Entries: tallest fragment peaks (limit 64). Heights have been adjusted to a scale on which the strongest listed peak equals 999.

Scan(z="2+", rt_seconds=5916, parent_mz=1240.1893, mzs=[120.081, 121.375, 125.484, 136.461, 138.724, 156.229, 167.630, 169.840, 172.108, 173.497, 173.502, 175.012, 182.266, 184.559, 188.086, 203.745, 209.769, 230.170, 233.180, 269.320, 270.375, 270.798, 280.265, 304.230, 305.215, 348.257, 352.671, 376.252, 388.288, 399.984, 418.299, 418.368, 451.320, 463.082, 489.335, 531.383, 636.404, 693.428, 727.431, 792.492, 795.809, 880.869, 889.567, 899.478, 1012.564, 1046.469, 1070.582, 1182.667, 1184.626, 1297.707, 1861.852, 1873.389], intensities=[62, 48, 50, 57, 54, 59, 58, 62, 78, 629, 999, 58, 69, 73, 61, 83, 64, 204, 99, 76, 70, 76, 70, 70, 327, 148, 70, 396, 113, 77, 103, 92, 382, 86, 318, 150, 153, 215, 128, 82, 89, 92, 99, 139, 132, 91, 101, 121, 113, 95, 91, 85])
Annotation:
ion	m/z
F immonium	120.081
tag ion	305.215
a1	348.257
b1	376.252
y1	451.320
b2	489.335
b3	636.404
b4	693.428
y3	727.431
b5	792.492
y5	899.478
y6	1012.564
b7	1070.582
y8	1182.667
b8	1184.626
b9	1297.707
What it could be: {"[TMTpro]-ALFGVYDNIGILGDFEK[TMTpro]": "99%"}
Mods: a TMTpro tag on the N-terminus and a TMTpro tag on K17
Formula: C104[13C]14H181N21[15N]4O32
Precursor error: -0.6 ppm
From protein: Large ribosomal subunit protein mL51 (Mrpl51, A0ABK0LVP0)
Residues: 104-120
Protein's organism: Rattus norvegicus

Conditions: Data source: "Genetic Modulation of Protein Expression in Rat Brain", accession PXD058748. Taxonomy: Rattus norvegicus. Sample details: material: whole brain. The enzyme used for digestion was trypsin. Instrument: Orbitrap Fusion, HCD.